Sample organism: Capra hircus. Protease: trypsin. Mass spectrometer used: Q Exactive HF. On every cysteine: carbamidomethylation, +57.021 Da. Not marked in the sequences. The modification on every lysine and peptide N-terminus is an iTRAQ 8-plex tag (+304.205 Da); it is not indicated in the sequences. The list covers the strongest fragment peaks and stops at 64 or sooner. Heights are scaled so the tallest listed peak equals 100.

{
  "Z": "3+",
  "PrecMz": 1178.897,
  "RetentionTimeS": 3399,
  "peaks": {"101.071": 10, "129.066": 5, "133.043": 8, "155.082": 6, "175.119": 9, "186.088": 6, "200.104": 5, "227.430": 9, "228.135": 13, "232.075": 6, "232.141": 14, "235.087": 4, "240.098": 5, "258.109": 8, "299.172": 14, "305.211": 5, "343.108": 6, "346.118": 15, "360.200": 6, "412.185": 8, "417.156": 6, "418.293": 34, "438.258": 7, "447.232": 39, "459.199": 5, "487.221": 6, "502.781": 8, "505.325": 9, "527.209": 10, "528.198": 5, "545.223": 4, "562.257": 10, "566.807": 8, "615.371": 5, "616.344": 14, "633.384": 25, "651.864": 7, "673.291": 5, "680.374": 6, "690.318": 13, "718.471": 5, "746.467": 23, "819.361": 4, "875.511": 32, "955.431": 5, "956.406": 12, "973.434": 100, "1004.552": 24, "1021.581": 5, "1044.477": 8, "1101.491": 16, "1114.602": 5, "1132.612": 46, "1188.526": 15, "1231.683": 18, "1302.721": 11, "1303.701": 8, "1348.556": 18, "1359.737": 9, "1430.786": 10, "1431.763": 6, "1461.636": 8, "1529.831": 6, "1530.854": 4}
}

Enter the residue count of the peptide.
Residue count: 31.

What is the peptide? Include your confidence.
LSQLEEQVAGAVQACGQLCSGAPGEQDSQGR
Conf.: 0.99
Next best: none

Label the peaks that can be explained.
101.071	Imm-Q
129.066	int. AG
133.043	Imm-C(cam)
155.082	int. PG
175.119	y1
186.088	int. GQ
200.104	int. QA
228.135	int. QV
232.075	int. AC
232.141	y2
240.098	int. EQ-H2O
258.109	int. EQ
299.172	int. QVA
305.211	intact tag
346.118	int. CGQ
360.200	y3
412.185	int. PGEQ
417.156	int. QACG
418.293	b1
447.232	y4
459.199	int. VQAC
487.221	y9^2
505.325	b2
527.209	int. PGEQD
545.223	y5-NH3
562.257	y5
615.371	b3-H2O
633.384	b3
673.291	y6-NH3
690.318	y6
718.471	a4
746.467	b4
819.361	y7
875.511	b5
955.431	y9-H2O
956.406	y9-NH3
973.434	y9
1004.552	b6
1044.477	y10
1101.491	y11
1114.602	b7-H2O
1132.612	b7
1188.526	y12
1231.683	b8
1302.721	b9
1348.556	y13
1359.737	b10
1430.786	b11
1461.636	y14
1529.831	b12

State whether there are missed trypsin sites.
The peptide contains none.